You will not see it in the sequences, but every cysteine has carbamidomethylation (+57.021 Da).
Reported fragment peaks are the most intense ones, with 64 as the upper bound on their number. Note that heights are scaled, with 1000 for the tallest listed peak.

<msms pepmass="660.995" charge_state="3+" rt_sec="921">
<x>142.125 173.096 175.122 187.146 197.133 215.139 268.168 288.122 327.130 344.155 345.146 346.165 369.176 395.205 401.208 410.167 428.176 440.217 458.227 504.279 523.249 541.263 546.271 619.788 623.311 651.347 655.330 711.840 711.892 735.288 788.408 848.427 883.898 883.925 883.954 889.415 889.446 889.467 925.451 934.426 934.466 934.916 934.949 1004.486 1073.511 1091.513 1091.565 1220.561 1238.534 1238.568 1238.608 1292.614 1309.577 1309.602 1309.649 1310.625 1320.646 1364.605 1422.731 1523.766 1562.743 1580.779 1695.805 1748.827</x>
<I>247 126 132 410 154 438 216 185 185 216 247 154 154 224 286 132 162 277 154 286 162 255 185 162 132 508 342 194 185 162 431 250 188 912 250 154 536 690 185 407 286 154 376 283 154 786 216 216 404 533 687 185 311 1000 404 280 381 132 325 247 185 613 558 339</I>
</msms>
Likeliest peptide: ITADGTLAFSDTHFTLDR
Reliability: confident
Mods: none | Molecular formula: C87H133N23O30 | Explained intensity: 55% | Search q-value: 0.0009 | From protein: VirK protein (GIV53_24585, A0A9Q4FJX8) | Precursor neutral mass: 1979.963 Da | Residues the ladder does not order: I1-T2, T6-L7, T15-D17
Peaks accounted for:
175.12  y1
504.28  y4
651.35  y5
788.41  y6
889.45  y7
1004.49  y8
1091.51  y9
1238.57  y10
619.79  y10++
1309.60  y11
1523.77  y13
1580.78  y14
1695.81  y15
883.93  y16++
215.14  b2
401.21  b4
458.23  b5
1073.51  y9-H2O
1220.56  y10-H2O
1292.61  y11-NH3
1562.74  y14-H2O
1748.83  y16-H2O
925.45  y17-H2O++
268.17  b3-H2O
440.22  b5-H2O
541.26  b6-H2O
187.15  a2
655.33  precursor-NH3+++
288.12  int(TAD)

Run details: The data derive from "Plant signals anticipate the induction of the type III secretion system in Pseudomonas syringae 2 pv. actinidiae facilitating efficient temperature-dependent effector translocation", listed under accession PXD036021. Taxonomy: Pseudomonas syringae. Protein digestion was performed with trypsin. What were the spectra measured on? TripleTOF 5600.